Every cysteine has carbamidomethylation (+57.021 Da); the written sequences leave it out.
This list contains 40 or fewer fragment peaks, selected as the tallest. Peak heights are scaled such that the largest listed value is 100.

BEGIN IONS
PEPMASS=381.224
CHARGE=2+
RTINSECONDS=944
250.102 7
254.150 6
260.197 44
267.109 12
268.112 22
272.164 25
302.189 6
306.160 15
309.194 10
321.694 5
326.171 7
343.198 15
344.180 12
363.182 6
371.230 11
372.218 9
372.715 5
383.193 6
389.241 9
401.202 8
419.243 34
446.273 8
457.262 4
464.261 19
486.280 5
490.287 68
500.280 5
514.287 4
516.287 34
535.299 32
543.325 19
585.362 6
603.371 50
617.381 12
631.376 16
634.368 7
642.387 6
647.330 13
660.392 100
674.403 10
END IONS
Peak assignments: 260.197 = y2 +LK, 389.241 = y3 +E, 490.287 = y4 +T, 603.371 = y5 +L, 302.189 = y5^2, 660.392 = y6 +G, 371.230 = y3-H2O, 585.362 = y5-H2O, 642.387 = y6-H2O, 321.694 = y6-H2O^2, 254.150 = b3-H2O, 372.218 = parent-H2O^2, 372.715 = parent-NH3^2, 326.171 = int. LTE-H2O, 344.180 = int. LTE, 401.202 = int. GLTE, 457.262 = int. LTEL
Proposed sequence: TGLTELK
How sure: high
Formula: C33H60N8O12; Explained intensity: 52%; Bond coverage: 5 of 6; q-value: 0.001; Precursor neutral mass: 760.433 Da; Stretches of unproven order: L6-K7

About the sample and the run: The sample was sourced from Myxococcus xanthus DK 1622. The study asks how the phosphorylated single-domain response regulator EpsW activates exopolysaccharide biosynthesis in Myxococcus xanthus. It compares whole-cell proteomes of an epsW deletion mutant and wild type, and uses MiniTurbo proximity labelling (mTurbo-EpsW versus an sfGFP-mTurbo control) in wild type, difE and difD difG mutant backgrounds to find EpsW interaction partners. Sample conditions: strain: DK1622 background; material: cells. Proteolytic enzyme: trypsin. Fragmentation by HCD; spectra measured on Orbitrap Exploris 480.